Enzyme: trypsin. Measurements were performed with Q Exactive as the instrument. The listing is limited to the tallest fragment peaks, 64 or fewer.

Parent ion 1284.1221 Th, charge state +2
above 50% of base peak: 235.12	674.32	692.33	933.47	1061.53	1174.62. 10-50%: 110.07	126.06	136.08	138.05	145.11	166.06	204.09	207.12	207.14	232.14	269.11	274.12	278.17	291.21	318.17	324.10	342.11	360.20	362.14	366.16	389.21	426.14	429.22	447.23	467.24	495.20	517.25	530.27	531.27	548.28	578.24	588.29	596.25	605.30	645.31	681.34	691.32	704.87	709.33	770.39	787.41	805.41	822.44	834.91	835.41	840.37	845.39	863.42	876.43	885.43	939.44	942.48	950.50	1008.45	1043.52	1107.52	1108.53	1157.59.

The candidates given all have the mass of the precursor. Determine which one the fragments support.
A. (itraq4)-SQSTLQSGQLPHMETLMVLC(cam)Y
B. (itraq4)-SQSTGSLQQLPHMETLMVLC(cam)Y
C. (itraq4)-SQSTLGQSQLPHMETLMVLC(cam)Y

B
The number of matched b and y ions is 12 for A, 15 for B and 12 for C.

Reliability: high, 99%
Annotation:
- imm H, 110.07
- imm Y, 136.08
- tag ion, 145.11
- int(PH-CO), 207.12
- b1, 232.14
- int(PH), 235.12
- int(HM), 269.11
- int(LC(cam)), 274.12
- y2-H2O, 324.10
- y2, 342.11
- b2, 360.20
- int(MET), 362.14
- int(PHM), 366.16
- b3-H2O, 429.22
- b3, 447.23
- int(PHME), 495.20
- b4-H2O, 530.27
- b4, 548.28
- int(PHMET), 596.25
- b5, 605.30
- b6-H2O, 674.32
- b6, 692.33
- b12++, 704.87
- int(PHMETL), 709.33
- b13++, 770.39
- b7-H2O, 787.41
- b7, 805.41
- b14++, 834.91
- b14++ isotope, 835.41
- b15-H2O++, 876.43
- b15++, 885.43
- b8, 933.47
- b9-H2O, 1043.52
- b9, 1061.53
- b10-NH3, 1157.59
- b10, 1174.62